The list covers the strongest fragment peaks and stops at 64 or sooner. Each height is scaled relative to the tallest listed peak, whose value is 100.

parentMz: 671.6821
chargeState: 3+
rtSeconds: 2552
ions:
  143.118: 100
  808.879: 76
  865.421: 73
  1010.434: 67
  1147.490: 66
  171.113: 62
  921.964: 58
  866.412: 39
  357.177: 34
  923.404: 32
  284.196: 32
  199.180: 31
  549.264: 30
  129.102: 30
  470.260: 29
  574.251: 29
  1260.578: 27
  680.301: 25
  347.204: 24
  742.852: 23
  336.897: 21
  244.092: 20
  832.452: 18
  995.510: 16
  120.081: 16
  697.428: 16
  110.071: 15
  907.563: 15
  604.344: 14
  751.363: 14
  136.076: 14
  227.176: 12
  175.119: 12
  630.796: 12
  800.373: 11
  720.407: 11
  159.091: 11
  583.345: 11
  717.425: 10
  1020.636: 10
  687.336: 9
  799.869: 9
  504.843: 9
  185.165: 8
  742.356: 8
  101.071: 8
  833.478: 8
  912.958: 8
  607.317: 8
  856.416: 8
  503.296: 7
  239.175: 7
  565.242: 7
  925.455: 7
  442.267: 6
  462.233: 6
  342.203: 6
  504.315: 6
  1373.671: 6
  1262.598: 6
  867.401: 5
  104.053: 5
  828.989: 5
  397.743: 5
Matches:
1) AVIIDQLLHSGWMSDATR (0.99)
Calculated mass: 2012.0149 Da
Precursor mass error: +4.7 ppm
Intensity explained: 75%
Bond coverage: 14 of 17
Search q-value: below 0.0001
Species: Akkermansia muciniphila
Neutral mass: 2012.024 Da
Marked peaks:
| m/z | ion |
|---|---|
| 101.07 | Q immonium |
| 104.05 | M immonium |
| 110.07 | H immonium |
| 143.12 | a2 |
| 159.09 | W immonium |
| 171.11 | b2 |
| 175.12 | y1 |
| 199.18 | internal II-CO |
| 227.18 | internal II |
| 244.09 | internal DQ |
| 284.20 | b3 |
| 342.20 | internal IID |
| 347.20 | y3 |
| 357.18 | internal IDQ |
| 462.23 | y4 |
| 470.26 | internal IIDQ |
| 549.26 | y5 |
| 565.24 | y10-H2O++ |
| 574.25 | y10++ |
| 630.80 | y11++ |
| 680.30 | y6 |
| 687.34 | y12++ |
| 742.36 | y13-H2O++ |
| 742.85 | y13-NH3++ |
| 751.36 | y13++ |
| 799.87 | y14-H2O++ |
| 800.37 | y14-NH3++ |
| 808.88 | y14++ |
| 856.42 | y15-H2O++ |
| 865.42 | y15++ |
| 912.96 | y16-H2O++ |
| 921.96 | y16++ |
| 923.40 | y8 |
| 1010.43 | y9 |
| 1147.49 | y10 |
| 1260.58 | y11 |
| 1373.67 | y12 |
Probably mixed in: KPVTTVAPLLYDLTSLQR, 3+, precursor 672.39. Ions: y4 503.30, y5 604.34, b7 697.43, y6 717.43, y7 832.45, b9 907.56, y8 995.51

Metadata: Sample species: Akkermansia muciniphila ATCC BAA-835. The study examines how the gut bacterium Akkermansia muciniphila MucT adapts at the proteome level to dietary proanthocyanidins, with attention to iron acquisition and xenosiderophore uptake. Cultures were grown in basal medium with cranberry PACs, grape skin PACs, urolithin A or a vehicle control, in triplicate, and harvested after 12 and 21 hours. The peptides result from digestion with trypsin. Instrument used: Orbitrap Exploris 480. Fragmentation used: HCD.